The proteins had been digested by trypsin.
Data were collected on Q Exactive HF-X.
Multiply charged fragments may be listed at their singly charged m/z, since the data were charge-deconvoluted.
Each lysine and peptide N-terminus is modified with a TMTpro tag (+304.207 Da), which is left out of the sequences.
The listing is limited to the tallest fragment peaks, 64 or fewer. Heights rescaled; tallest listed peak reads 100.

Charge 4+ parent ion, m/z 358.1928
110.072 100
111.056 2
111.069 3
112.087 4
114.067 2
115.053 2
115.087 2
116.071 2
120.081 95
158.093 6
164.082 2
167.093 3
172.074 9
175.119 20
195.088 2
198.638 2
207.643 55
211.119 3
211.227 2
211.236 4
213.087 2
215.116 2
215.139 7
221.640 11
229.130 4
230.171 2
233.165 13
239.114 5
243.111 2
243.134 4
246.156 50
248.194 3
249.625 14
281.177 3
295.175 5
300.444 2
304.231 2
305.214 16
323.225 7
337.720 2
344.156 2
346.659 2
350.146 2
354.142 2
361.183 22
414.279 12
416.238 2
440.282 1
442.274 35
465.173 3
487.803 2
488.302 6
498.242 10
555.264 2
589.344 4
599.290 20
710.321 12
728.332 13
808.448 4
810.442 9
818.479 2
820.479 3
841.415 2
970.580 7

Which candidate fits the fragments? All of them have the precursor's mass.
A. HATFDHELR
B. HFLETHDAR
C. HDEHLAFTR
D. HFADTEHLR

Candidate B, HFLETHDAR.

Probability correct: 99%
Identified fragments: {"110.072": "immonium H", "112.087": "immonium R-NH3", "120.081": "immonium F", "158.093": "y1-NH3", "175.119": "y1", "211.119": "TH-CO internal", "215.139": "LE-CO internal", "221.640": "b1++", "229.130": "y2-NH3", "239.114": "TH internal", "243.134": "LE internal", "246.156": "y2", "249.625": "y4++", "295.175": "b2++", "305.214": "whole tag", "344.156": "y3-NH3", "354.142": "THD internal", "361.183": "y3", "414.279": "a1", "416.238": "b4++", "442.274": "b1", "498.242": "y4", "589.344": "b2", "599.290": "y5", "710.321": "y6-H2O", "728.332": "y6", "841.415": "y7"}